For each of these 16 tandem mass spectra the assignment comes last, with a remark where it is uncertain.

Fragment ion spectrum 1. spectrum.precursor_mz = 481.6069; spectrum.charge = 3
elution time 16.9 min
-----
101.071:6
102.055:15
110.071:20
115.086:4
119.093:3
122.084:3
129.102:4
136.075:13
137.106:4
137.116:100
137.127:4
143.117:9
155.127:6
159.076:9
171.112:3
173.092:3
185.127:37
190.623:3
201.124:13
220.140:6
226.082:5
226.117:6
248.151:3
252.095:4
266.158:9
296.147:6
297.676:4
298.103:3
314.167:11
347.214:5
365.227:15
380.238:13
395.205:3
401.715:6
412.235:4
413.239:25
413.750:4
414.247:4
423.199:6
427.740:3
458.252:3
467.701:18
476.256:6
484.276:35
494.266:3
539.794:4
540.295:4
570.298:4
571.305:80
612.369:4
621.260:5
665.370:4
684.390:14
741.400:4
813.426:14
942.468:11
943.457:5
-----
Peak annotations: 185.127 [y1], 314.167 [y2], 413.239 [y3], 484.276 [y4], 571.305 [y5], 684.390 [y6], 813.426 [y7], 942.468 [y8], 539.794 [y9²⁺], 266.158 [b2], 365.227 [b3], 248.151 [b2-H2O], 347.214 [b3-H2O], 612.369 [b5-H2O], 741.400 [b6-H2O], 143.117 [AV-CO internal], 159.076 [SA internal], 171.112 [AV internal], 201.124 [LS internal], 494.266 [EVK[Label:13C(6)15N(2)]E internal], 102.055 [Imm-E], 540.295 [y9²⁺ 13C]
Suggested sequence: K[Label:13C(6)15N(2)]EVK[Label:13C(6)15N(2)]EELSAVER[Label:13C(6)15N(4)], 99%
Backbone bonds with an ion: 10 of 11; Protein match: Proliferation marker protein Ki-67 (MKI67, P46013); Residues: 2610-2621; Organism: Homo sapiens; Measured neutral mass: 1441.799 Da; Residues the ladder does not order: K1-E2

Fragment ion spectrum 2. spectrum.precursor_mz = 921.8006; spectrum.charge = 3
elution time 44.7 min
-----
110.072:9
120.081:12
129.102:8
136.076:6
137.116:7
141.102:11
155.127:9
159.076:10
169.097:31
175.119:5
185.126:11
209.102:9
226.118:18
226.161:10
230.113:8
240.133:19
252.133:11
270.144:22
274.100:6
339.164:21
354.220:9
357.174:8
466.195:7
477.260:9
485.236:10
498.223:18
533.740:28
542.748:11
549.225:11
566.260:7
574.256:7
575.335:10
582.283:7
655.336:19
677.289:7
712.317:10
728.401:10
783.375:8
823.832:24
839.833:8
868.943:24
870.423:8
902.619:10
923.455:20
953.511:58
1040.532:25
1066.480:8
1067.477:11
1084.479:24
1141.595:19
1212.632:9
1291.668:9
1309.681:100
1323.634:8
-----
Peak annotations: 155.127 [y1], 226.161 [y2], 354.220 [y3], 728.401 [y7], 953.511 [y9], 477.260 [y9²⁺], 1040.532 [y10], 1141.595 [y11], 1212.632 [y12], 1309.681 [y13], 655.336 [y13²⁺], 712.317 [b7], 1084.479 [b11], 137.116 [y1-H2O], 1291.668 [y13-H2O], 466.195 [b5-NH3], 566.260 [b6-H2O], 1066.480 [b11-H2O], 1067.477 [b11-NH3], 1323.634 [b14-H2O], 230.113 [a2], 141.102 [PA-CO internal], 159.076 [SA internal], 169.097 [PA internal], 226.118 [PQ internal], 252.133 [PAT-H2O internal], 270.144 [PAT internal], 274.100 [DSA internal], 357.174 [PATS internal], 582.283 [PATSPQ internal]
Suggested sequence: QEGPATQVDSAVGTLPATSPQSTSVQAK[Label:13C(6)15N(2)], 90%
Backbone bonds with an ion: 11 of 27; Protein match: Isoform 6 of Treacle protein (TCOF1, Q13428-6); Residues: 1055-1082; Organism: Homo sapiens; Measured neutral mass: 2762.380 Da; Residues the ladder does not order: Q1-Q7, V8-A11, V12-L15, P20-Q21, S22-V25

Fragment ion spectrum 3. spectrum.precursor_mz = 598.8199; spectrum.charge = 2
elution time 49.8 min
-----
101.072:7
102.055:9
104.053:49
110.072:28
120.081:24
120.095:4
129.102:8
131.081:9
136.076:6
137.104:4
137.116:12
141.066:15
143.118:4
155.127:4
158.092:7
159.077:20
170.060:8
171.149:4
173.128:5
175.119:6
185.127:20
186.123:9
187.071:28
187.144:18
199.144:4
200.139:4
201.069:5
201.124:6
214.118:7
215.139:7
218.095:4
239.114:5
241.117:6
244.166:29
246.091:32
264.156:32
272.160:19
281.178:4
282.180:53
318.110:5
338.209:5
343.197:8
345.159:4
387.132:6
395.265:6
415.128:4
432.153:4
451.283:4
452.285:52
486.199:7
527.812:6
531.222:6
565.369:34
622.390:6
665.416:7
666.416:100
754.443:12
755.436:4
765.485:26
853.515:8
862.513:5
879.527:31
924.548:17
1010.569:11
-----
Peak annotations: 185.127 [y1], 282.180 [y2], 395.265 [y3], 452.285 [y4], 565.369 [y5], 666.416 [y6], 765.485 [y7], 879.527 [y8], 1010.569 [y9], 187.071 [b2], 318.110 [b3], 432.153 [b4], 531.222 [b5], 415.128 [b4-NH3], 159.077 [a2], 173.128 [VT-CO internal], 186.123 [NV-CO internal], 187.144 [TL-CO internal], 201.124 [VT internal], 214.118 [NV internal], 215.139 [TL internal], 218.095 [MN-CO internal], 246.091 [MN internal], 272.160 [TLG internal], 345.159 [MNV internal], 102.055 [Imm-E], 104.053 [Imm-M]
Suggested sequence: GEMNVTLGIPR[Label:13C(6)15N(4)], 99%
Backbone bonds with an ion: 9 of 10; Protein match: DNA-directed RNA polymerase I subunit RPA1 (POLR1A, O95602); Residues: 1237-1247; Organism: Homo sapiens; Measured neutral mass: 1195.625 Da; Residues the ladder does not order: G1-E2

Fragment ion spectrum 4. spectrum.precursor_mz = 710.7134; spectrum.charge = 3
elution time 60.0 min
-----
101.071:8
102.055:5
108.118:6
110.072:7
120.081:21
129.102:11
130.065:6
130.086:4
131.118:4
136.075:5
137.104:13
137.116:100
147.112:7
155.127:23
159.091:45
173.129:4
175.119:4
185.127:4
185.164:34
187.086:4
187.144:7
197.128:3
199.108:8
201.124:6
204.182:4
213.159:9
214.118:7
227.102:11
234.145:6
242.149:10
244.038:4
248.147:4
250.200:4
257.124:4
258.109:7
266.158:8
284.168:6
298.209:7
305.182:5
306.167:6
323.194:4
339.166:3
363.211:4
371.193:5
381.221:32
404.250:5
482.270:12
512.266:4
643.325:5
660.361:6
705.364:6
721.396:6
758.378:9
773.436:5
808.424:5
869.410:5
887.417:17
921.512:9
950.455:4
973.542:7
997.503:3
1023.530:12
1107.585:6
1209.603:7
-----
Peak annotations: 155.127 [y1], 284.168 [y2], 381.221 [y3], 482.270 [y4], 758.378 [y6], 887.417 [y7], 1023.530 [y8], 512.266 [y8²⁺], 1209.603 [y9], 705.364 [y11²⁺], 997.503 [y16²⁺], 250.200 [b2], 721.396 [b6], 808.424 [b7], 921.512 [b8], 1107.585 [b9], 137.116 [y1-H2O], 266.158 [y2-H2O], 363.211 [y3-H2O], 869.410 [y7-H2O], 371.193 [LQE internal], 101.071 [Imm-Q], 102.055 [Imm-E], 120.081 [Imm-F], 159.091 [Imm-W]
Suggested sequence: K[Label:13C(6)15N(2)]LQEVDSLWK[Label:13C(6)15N(2)]EFETPEK[Label:13C(6)15N(2)], 99%
Backbone bonds with an ion: 12 of 16; Protein match: Nucleolar protein 58 (NOP58, Q9Y2X3); Residues: 21-37; Organism: Homo sapiens; Measured neutral mass: 2129.118 Da; Residues the ladder does not order: Q3-D6, F12-E13

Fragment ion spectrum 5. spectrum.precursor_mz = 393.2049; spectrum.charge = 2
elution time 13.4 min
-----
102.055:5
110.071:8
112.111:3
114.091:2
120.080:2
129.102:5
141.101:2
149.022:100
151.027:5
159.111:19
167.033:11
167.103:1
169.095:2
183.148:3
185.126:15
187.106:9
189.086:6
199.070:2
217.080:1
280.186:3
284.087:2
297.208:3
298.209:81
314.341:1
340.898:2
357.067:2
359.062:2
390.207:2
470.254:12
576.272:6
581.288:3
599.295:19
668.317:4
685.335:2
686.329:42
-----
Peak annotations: 185.126 [y1], 298.209 [y2], 470.254 [y4], 599.295 [y5], 686.329 [y6], 187.106 [b2], 581.288 [y5-H2O], 668.317 [y6-H2O], 169.095 [b2-H2O], 159.111 [a2], 189.086 [SE-CO internal], 199.070 [SE-H2O internal], 217.080 [SE internal], 102.055 [Imm-E]
Suggested sequence: VSEGDLR[Label:13C(6)15N(4)], 99%
Backbone bonds with an ion: 5 of 6; Protein match: Replication factor C subunit 4 (RFC4, P35249); Residues: 233-239; Organism: Homo sapiens; Measured neutral mass: 784.395 Da; Residues the ladder does not order: G4-D5

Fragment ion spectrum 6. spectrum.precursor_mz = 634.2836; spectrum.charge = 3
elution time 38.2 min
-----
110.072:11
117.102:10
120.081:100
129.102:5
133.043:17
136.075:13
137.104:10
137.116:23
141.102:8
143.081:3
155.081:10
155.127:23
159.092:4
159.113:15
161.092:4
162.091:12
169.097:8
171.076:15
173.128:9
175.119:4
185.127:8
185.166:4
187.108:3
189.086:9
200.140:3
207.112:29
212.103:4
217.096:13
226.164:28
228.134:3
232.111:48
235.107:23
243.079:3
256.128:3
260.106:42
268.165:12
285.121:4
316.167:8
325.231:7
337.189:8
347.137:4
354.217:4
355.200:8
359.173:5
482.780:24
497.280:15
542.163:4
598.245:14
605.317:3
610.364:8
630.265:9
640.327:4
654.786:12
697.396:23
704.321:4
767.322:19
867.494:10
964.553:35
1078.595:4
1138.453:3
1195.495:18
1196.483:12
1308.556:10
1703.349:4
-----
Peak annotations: 155.127 [y1], 226.164 [y2], 355.200 [y3], 630.265 [y5], 767.322 [y6], 1138.453 [y9], 1195.495 [y10], 598.245 [y10²⁺], 1308.556 [y11], 654.786 [y11²⁺], 704.321 [y12²⁺], 235.107 [b2], 137.116 [y1-H2O], 217.096 [b2-H2O], 316.167 [b3-H2O], 207.112 [a2], 159.113 [SV-CO internal], 169.097 [SV-H2O internal], 187.108 [SV internal], 232.111 [VC[Carbamidomethyl]-CO internal], 260.106 [VC[Carbamidomethyl] internal], 347.137 [SVC[Carbamidomethyl] internal], 359.173 [VC[Carbamidomethyl]V internal], 542.163 [HC[Carbamidomethyl]DE internal], 110.072 [Imm-H], 120.081 [Imm-F], 133.043 [Imm-C(cam)]
Suggested sequence: FSVC[Carbamidomethyl]VLGDQQHC[Carbamidomethyl]DEAK[Label:13C(6)15N(2)], 99%
Backbone bonds with an ion: 10 of 15; Protein match: Large ribosomal subunit protein uL1 (RPL10A, P62906); Residues: 63-78; Organism: Homo sapiens; Measured neutral mass: 1899.829 Da; Residues the ladder does not order: F1-S2, V3-C4, D8-Q10, C12-D13

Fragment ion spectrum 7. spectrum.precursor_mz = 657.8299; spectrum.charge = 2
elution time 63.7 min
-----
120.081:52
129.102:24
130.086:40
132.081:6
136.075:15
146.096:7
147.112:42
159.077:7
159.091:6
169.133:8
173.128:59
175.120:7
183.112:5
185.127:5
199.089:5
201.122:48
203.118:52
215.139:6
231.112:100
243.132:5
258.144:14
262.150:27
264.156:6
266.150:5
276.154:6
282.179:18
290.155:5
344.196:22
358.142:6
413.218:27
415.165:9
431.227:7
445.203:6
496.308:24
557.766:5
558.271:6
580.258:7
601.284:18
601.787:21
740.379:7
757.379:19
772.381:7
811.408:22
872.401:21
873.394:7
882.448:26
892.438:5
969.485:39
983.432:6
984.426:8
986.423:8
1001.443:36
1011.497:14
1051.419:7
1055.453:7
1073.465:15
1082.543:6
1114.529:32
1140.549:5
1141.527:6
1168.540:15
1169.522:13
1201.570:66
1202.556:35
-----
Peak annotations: 147.112 [y1], 445.203 [y3], 757.379 [y6], 872.401 [y7], 1001.443 [y8], 1114.529 [y9], 557.766 [y9²⁺], 1201.570 [y10], 601.284 [y10²⁺], 201.122 [b2], 558.271 [b5], 1168.540 [b10], 129.102 [y1-H2O], 130.086 [y1-NH3], 983.432 [y8-H2O], 984.426 [y8-NH3], 183.112 [b2-H2O], 173.128 [a2], 1140.549 [a10], 215.139 [LE-CO internal], 243.132 [LE internal], 120.081 [Imm-F], 601.787 [y10²⁺ 13C]
Suggested sequence: ISLEDIQAFEK with a sodium ion in place of a proton (+21.982 Da) (unlocalised), 90%
Protein match: DnaJ homolog subfamily C member 9 (DNAJC9, Q8WXX5); Residues: 108-118; Organism: Homo sapiens; Measured neutral mass: 1313.645 Da

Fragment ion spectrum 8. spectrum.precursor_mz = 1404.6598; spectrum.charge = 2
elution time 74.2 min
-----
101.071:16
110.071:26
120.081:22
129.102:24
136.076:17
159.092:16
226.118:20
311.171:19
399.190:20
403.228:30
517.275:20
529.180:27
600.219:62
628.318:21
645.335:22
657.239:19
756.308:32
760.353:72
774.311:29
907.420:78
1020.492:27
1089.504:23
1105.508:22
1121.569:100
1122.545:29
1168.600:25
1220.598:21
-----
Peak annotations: 403.228 [y4], 517.275 [y5], 645.335 [y6], 760.353 [y7], 907.420 [y8], 1020.492 [y9], 1121.569 [y10], 1220.598 [y11], 774.311 [b10], 129.102 [y1-H2O], 1122.545 [y23-NH3²⁺], 529.180 [b7-H2O], 600.219 [b8-H2O], 657.239 [b9-H2O], 756.308 [b10-H2O], 101.071 [Imm-Q], 120.081 [Imm-F], 159.092 [Imm-W]
Suggested sequence: SGGC[Carbamidomethyl]GAGAGVGGGNGALTWVTLFDQNNAAK at M+1, 60%; else SGGC[Carbamidomethyl]GAGAGVGGGN[Deamidated]GALTWVTLFDQNNAAK, 25%
Protein match: DNA topoisomerase 2-beta (TOP2B, Q02880); Residues: 4-33; Organism: Homo sapiens; Measured neutral mass: 2807.305 Da (M+1 peak)

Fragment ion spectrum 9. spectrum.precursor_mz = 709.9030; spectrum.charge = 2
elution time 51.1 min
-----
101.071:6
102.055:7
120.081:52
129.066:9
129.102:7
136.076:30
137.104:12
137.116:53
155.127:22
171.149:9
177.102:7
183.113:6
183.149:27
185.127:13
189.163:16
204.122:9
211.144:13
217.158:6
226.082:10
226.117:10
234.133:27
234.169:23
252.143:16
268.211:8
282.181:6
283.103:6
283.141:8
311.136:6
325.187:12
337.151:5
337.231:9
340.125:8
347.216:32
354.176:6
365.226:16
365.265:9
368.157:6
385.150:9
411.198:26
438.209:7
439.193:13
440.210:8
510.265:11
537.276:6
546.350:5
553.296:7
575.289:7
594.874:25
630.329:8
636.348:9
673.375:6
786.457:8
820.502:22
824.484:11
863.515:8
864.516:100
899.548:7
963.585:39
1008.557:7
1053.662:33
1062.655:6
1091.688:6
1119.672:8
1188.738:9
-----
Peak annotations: 185.127 [y1], 864.516 [y8], 963.585 [y9], 1062.655 [y10], 1119.672 [y11], 129.066 [b2], 283.103 [b4-NH3], 340.125 [b5-NH3], 438.209 [b6-H2O], 439.193 [b6-NH3], 537.276 [b7-H2O], 101.071 [a2], 226.117 [PAG internal], 325.187 [VPAG internal], 102.055 [Imm-E]
Suggested sequence: GAGNGVVPAGVILER[Label:13C(6)15N(4)], 90%
Backbone bonds with an ion: 6 of 14; Protein match: Mediator of DNA damage checkpoint protein 1 (MDC1, Q14676); Residues: 277-291; Organism: Homo sapiens; Measured neutral mass: 1417.791 Da; Residues the ladder does not order: G1-A2, G3-N4, P8-E14

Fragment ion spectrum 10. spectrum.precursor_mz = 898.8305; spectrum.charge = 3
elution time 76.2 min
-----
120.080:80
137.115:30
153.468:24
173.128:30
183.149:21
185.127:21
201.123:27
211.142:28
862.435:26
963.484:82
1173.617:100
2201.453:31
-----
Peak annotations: 185.127 [y1], 862.435 [y8], 963.484 [y9], 1173.617 [y11], 201.123 [b2], 173.128 [a2], 183.149 [PI-CO internal], 211.142 [PI internal], 120.080 [Imm-F]
Suggested sequence: SLIEK[Label:13C(6)15N(2)]PPILSSSFNPITGTMLAGFR[Label:13C(6)15N(4)], 60%; else something else, 40%
Measured neutral mass: 2693.470 Da

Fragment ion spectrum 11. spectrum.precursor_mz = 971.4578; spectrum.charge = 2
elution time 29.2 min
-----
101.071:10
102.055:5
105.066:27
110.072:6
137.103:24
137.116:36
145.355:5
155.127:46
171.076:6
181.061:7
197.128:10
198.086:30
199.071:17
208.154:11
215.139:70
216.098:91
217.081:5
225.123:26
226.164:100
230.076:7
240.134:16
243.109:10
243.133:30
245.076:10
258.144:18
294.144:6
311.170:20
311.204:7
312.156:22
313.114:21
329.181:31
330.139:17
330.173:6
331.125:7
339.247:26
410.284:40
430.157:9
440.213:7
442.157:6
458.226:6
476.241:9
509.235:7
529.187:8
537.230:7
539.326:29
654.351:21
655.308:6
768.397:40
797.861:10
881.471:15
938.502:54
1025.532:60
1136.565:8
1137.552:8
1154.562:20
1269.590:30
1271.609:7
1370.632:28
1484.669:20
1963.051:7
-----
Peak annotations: 155.127 [y1], 226.164 [y2], 339.247 [y3], 410.284 [y4], 539.326 [y5], 654.351 [y6], 768.397 [y7], 881.471 [y8], 938.502 [y9], 1025.532 [y10], 1154.562 [y11], 1269.590 [y12], 1370.632 [y13], 1484.669 [y14], 243.133 [b2], 458.226 [b4], 137.116 [y1-H2O], 208.154 [y2-H2O], 1136.565 [y11-H2O], 1137.552 [y11-NH3], 797.861 [y15-H2O²⁺], 225.123 [b2-H2O], 312.156 [b3-H2O], 440.213 [b4-H2O], 655.308 [b6-H2O], 102.055 [a1], 215.139 [a2], 198.086 [SQ-H2O internal], 199.071 [TD-H2O internal], 216.098 [SQ internal], 217.081 [TD internal], 230.076 [ND internal], 240.134 [SGL-H2O internal], 243.109 [QN internal], 245.076 [DE internal], 258.144 [SGL internal], 311.170 [LSQ-H2O internal], 313.114 [NTD-H2O internal], 329.181 [LSQ internal], 330.139 [SQN internal], 331.125 [NTD internal], 430.157 [NDEA internal], 101.071 [Imm-Q]
Suggested sequence: ELSQNTDESGLNDEAIAK[Label:13C(6)15N(2)], 99%
Backbone bonds with an ion: 15 of 17; Protein match: Replication factor C subunit 1 (RFC1, P35251); Residues: 188-205; Organism: Homo sapiens; Measured neutral mass: 1940.901 Da; Residues the ladder does not order: E1-L2, S3-Q4

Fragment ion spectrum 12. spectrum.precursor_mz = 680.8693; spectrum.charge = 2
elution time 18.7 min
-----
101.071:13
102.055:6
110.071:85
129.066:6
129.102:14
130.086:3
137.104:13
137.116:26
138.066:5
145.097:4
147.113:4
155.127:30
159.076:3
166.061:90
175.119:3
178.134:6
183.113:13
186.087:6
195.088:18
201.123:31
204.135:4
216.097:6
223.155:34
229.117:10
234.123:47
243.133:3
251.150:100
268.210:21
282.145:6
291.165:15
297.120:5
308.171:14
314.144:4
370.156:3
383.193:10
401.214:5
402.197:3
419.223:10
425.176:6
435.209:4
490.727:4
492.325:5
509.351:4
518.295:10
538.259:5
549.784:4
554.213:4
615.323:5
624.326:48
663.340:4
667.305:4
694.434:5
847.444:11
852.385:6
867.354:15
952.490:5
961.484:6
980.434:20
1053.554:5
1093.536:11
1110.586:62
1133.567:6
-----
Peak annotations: 155.127 [y1], 268.210 [y2], 509.351 [y4], 694.434 [y6], 1053.554 [y9], 1110.586 [y10], 624.326 [y11²⁺], 251.150 [b2], 308.171 [b3], 538.259 [b5], 667.305 [b6], 852.385 [b8], 980.434 [b9], 490.727 [b9²⁺], 1093.536 [b10], 137.116 [y1-H2O], 492.325 [y4-NH3], 615.323 [y11-H2O²⁺], 223.155 [a2], 159.076 [GT internal], 186.087 [GQ internal], 195.088 [HG internal], 314.144 [GQQ internal], 425.176 [HGTE internal], 101.071 [Imm-Q], 102.055 [Imm-E], 110.071 [Imm-H]
Suggested sequence: IHGTEEGQQILK[Label:13C(6)15N(2)], 99%
Backbone bonds with an ion: 9 of 11; Protein match: Nuclear mitotic apparatus protein 1 (NUMA1, Q14980); Residues: 43-54; Organism: Homo sapiens; Measured neutral mass: 1359.724 Da; Residues the ladder does not order: T4-E5, G7-Q8

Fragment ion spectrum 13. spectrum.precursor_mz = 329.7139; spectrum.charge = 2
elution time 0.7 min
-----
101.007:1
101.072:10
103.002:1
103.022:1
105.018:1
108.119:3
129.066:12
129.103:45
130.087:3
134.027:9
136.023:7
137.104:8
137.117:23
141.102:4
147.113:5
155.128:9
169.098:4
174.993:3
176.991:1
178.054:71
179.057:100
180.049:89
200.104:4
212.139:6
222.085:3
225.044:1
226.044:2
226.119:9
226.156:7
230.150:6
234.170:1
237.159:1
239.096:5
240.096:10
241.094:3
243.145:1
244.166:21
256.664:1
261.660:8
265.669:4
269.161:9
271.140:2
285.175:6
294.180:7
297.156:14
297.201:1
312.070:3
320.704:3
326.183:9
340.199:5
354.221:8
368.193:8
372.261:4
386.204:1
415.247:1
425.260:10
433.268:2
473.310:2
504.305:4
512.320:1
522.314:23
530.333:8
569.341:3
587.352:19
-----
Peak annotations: 155.128 [y1], 297.201 [y3], 354.221 [y4], 425.260 [y5], 522.314 [y6], 261.660 [y6²⁺], 234.170 [b2], 433.268 [b5], 504.305 [b6], 137.117 [y1-H2O]
Suggested sequence: K[Label:13C(6)15N(2)]PAGAAK[Label:13C(6)15N(2)], 85%; else something else, 15%
Backbone bonds with an ion: 6 of 6; Measured neutral mass: 657.413 Da; Residues the ladder does not order: none

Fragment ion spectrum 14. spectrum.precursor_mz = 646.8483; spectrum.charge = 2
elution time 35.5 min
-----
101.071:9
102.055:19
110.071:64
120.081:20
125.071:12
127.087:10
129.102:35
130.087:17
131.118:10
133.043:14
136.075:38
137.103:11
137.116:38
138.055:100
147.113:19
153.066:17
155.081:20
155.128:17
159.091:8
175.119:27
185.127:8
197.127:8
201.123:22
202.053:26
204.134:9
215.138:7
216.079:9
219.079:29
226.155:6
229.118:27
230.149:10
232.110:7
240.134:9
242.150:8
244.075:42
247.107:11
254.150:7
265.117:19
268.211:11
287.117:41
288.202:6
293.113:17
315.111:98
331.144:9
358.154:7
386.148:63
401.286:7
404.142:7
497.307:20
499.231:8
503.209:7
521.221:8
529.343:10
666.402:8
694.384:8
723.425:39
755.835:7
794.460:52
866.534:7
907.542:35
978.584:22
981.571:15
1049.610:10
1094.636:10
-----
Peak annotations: 175.119 [y1], 288.202 [y2], 401.286 [y3], 529.343 [y4], 666.402 [y5], 723.425 [y6], 794.460 [y7], 907.542 [y8], 978.584 [y9], 1049.610 [y10], 244.075 [b2], 315.111 [b3], 386.148 [b4], 499.231 [b5], 216.079 [a2], 287.117 [a3], 358.154 [a4], 185.127 [AL internal], 242.150 [QL internal], 101.071 [Imm-Q], 110.071 [Imm-H], 133.043 [Imm-C(cam)]
Suggested sequence: [Delta:H(2)C(2)]-C[Carbamidomethyl]GAALAGHQLIR, 85%; else something else, 15%
Backbone bonds with an ion: 10 of 11; Protein match: DNA-dependent protein kinase catalytic subunit (PRKDC, P78527); Residues: 25-36; Organism: Homo sapiens; Measured neutral mass: 1291.682 Da; Residues the ladder does not order: C1-G2

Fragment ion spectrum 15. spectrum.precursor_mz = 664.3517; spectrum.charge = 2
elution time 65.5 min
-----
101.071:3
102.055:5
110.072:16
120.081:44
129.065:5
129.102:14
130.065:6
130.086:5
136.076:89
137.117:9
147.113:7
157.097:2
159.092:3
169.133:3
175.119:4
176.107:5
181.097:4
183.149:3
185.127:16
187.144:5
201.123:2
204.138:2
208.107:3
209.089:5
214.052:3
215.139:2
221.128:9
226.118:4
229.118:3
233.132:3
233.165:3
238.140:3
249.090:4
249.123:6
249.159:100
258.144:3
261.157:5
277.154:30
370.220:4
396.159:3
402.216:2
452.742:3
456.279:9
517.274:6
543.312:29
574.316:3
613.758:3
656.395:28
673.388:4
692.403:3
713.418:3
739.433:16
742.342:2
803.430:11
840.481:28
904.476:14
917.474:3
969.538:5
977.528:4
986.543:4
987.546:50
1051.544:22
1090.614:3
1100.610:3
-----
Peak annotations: 185.127 [y1], 456.279 [y4], 543.312 [y5], 656.395 [y6], 803.430 [y7], 402.216 [y7²⁺], 904.476 [y8], 452.742 [y8²⁺], 1051.544 [y9], 277.154 [b2], 739.433 [y7-CH4SO], 370.220 [y7-CH4SO²⁺], 840.481 [y8-CH4SO], 987.546 [y9-CH4SO], 517.274 [y9-H2O²⁺], 249.159 [a2], 201.123 [LS internal], 221.128 [FT-CO internal], 233.165 [IF-CO internal], 249.090 [TM[Oxidation] internal], 249.123 [FT internal], 261.157 [IF internal], 396.159 [FTM[Oxidation] internal], 120.081 [Imm-F], 136.076 [Imm-Y]
Suggested sequence: YIFTM[Oxidation]LSSLAR[Label:13C(6)15N(4)], 99%
Backbone bonds with an ion: 7 of 10; Protein match: DNA topoisomerase 2-alpha (TOP2A, P11388); Residues: 805-815; Organism: Homo sapiens; Measured neutral mass: 1326.689 Da; Residues the ladder does not order: Y1-I2, S8-A10

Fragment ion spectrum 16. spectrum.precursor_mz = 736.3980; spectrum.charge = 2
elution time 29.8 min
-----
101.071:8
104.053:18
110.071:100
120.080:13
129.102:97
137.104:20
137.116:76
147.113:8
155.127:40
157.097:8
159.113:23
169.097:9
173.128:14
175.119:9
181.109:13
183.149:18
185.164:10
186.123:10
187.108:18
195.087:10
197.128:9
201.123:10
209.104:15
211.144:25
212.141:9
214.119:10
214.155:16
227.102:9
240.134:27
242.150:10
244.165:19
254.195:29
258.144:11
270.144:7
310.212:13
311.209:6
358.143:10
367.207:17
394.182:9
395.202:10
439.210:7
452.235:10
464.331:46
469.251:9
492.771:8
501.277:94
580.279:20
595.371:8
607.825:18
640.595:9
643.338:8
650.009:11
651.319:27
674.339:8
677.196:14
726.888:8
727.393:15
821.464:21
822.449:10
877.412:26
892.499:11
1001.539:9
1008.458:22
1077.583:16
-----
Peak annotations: 155.127 [y1], 254.195 [y2], 464.331 [y4], 595.371 [y5], 821.464 [y7], 892.499 [y8], 1077.583 [y10], 607.825 [y11²⁺], 643.338 [y12²⁺], 187.108 [b2], 258.144 [b3], 395.202 [b4], 580.279 [b6], 651.319 [b7], 877.412 [b9], 439.210 [b9²⁺], 1008.458 [b10], 137.116 [y1-H2O], 169.097 [b2-H2O], 240.134 [b3-H2O], 159.113 [a2], 367.207 [a4], 727.393 [precursor-H2O²⁺], 181.109 [AH-CO internal], 183.149 [PL-CO internal], 195.087 [HG internal], 209.104 [AH internal], 211.144 [PL internal], 227.102 [PE internal], 310.212 [PLV internal], 358.143 [PEM internal], 394.182 [AHGQ internal], 101.071 [Imm-Q], 104.053 [Imm-M], 110.071 [Imm-H]
Suggested sequence: SVAHGQAPEMPLVK[Label:13C(6)15N(2)], 99%
Backbone bonds with an ion: 9 of 13; Protein match: Lysine-rich nucleolar protein 1 (KNOP1, Q1ED39); Residues: 52-65; Organism: Homo sapiens; Measured neutral mass: 1470.781 Da; Residues the ladder does not order: S1-V2, G5-Q6, P8-E9, P11-L12

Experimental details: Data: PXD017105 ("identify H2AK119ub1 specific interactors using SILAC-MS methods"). Taxon: Homo sapiens. The sample: strain: HEK293T; material: nuclear extract pull-down; extract: mononucleosome pull-down, in-gel digest; bait: H2AK119ub1 mononucleosome and unmodified H2A mononucleosome mixed. Protein digestion was performed with trypsin. How were the spectra acquired? On Q Exactive, using HCD.